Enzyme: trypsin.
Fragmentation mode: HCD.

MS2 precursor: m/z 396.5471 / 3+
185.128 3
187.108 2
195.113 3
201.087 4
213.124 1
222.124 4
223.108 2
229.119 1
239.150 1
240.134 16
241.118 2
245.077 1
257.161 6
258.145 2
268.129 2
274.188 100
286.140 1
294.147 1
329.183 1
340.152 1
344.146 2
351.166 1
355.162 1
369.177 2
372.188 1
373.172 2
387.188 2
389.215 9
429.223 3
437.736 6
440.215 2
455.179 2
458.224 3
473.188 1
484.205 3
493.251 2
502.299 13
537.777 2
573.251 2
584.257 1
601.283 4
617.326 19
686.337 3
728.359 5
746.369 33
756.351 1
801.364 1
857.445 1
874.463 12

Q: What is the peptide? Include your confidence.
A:
#1 LAEKEDLDVR	near certain

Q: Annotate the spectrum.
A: [(185.128, "b2"), (195.113, "y3^2+"), (201.087, "internal AE"), (213.124, "b4-NH3^2+"), (229.119, "internal DL"), (240.134, "internal EK-H2O"), (245.077, "internal ED"), (257.161, "y2-NH3"), (258.145, "internal EK"), (274.188, "y2"), (329.183, "internal AEK"), (344.146, "internal DLD"), (355.162, "internal KED-H2O"), (369.177, "internal EKE-H2O"), (372.188, "y3-NH3"), (373.172, "internal KED"), (387.188, "internal EKE"), (389.215, "y3"), (429.223, "y7-NH3^2+"), (437.736, "y7^2+"), (458.224, "internal AEKE"), (473.188, "internal EDLD"), (493.251, "y8-H2O^2+"), (502.299, "y4"), (537.777, "y9^2+"), (617.326, "y5"), (686.337, "b6"), (728.359, "y6-H2O"), (746.369, "y6"), (857.445, "y7-NH3"), (874.463, "y7")]

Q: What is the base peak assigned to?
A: At m/z 274.188: y2, corresponding to the last 2 residues (VR), charge 1+.

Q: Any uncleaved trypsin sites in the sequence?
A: n = 1; after K4.